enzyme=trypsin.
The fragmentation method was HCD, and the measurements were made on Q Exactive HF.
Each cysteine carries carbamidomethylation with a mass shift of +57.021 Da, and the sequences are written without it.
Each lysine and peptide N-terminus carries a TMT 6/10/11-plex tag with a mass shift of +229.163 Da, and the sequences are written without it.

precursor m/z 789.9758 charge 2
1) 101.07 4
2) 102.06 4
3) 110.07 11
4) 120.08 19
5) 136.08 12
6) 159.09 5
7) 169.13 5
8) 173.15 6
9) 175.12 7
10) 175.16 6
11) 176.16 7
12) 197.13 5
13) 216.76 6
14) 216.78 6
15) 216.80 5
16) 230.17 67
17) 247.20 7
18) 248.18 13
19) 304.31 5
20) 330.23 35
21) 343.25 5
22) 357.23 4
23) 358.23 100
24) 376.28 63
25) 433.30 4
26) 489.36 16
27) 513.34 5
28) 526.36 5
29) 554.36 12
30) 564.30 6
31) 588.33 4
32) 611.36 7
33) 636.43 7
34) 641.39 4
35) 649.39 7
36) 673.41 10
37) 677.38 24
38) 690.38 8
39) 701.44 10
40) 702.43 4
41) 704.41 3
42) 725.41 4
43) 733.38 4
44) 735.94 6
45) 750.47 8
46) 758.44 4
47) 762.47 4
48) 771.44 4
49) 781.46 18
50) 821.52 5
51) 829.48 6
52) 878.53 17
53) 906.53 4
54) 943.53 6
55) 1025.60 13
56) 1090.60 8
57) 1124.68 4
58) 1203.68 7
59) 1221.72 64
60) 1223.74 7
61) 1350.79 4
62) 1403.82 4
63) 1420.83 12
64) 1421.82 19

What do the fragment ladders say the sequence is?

For the precursor at m/z 789.9758 in charge state 2+, the neutral mass is 1577.937 Da.

y ions: C-terminus first, starting mass water plus a proton (19.018):
y1 376.28: +357.26 = K(+229.16)
y2 489.36: +113.08 = L/I
y3 636.43: +147.07 = F
y4 750.47: +114.04 = N
y5 821.52: +71.05 = A
y6 878.53: +57.01 = G
y7 1025.60: +147.07 = F
y8 1124.68: +99.08 = V
y9 1221.72: +97.04 = P
Final y -> MH+: 357.22 = Q with the terminal +229.16

Beginning at a proton (1.007), read the b ions from the N-terminus:
b1 358.23: +357.22 = Q with the terminal +229.16
b3 554.36: +196.13 = perhaps P + V (order unknown)
b5 758.44: +204.08 = perhaps F + G (order unknown)
b6 829.48: +71.04 = A
b7 943.53: +114.05 = N
b8 1090.60: +147.07 = F
b9 1203.68: +113.08 = L/I
Last b -> MH+ - H2O (whole peptide): 357.25 = K(+229.16)

Matched to QPVFGANFIK, 1577.934 Da calc. The mass differences alone cannot distinguish L from I.

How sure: firm, 99%
Peaks accounted for: 101.07 = imm Q | 120.08 = imm F | 169.13 = internal-PV-CO | 197.13 = internal-PV | 230.17 = tag ion | 330.23 = a1 | 358.23 = b1 | 376.28 = y1 | 489.36 = y2 | 526.36 = a3 | 554.36 = b3 | 611.36 = y9^2 | 636.43 = y3 | 750.47 = y4 | 758.44 = b5 | 781.46 = precursor-NH3^2 | 821.52 = y5 | 829.48 = b6 | 878.53 = y6 | 943.53 = b7 | 1025.60 = y7 | 1090.60 = b8 | 1124.68 = y8 | 1203.68 = b9 | 1221.72 = y9